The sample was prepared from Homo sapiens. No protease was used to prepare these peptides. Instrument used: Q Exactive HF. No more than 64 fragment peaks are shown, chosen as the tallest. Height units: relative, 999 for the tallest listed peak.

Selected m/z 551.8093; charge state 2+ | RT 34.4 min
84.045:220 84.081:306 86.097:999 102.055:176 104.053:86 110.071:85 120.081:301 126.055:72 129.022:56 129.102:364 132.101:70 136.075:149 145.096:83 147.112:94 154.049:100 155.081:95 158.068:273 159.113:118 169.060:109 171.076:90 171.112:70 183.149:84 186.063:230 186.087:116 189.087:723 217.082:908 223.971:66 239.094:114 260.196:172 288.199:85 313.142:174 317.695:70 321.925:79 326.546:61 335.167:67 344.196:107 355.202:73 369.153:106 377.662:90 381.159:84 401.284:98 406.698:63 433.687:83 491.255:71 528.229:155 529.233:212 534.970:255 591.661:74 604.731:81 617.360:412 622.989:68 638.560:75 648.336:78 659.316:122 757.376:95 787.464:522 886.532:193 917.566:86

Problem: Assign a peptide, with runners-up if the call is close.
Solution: SEVGISELRL
Match confidence: 0.99

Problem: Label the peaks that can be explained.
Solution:
imm(E-H2O): 84.05
imm(L/I): 86.10
imm(E): 102.06
y1: 132.10
a2: 189.09
b2: 217.08
y2: 288.20
y3: 401.28
y5: 617.36
y7: 787.46
y8: 886.53

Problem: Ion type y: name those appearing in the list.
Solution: y1, y2, y3, y5, y7 and y8.

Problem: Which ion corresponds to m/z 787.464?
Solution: Ion y7 is the peak at m/z 787.464: the last 7 residues (GISELRL), charge 1+.

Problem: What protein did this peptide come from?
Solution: Protein fuzzy homolog (FUZ, Q9BT04), residues 86 to 95.

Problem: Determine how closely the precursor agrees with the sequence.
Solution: Calculated m/z 551.8088 implies an error of +1.0 ppm.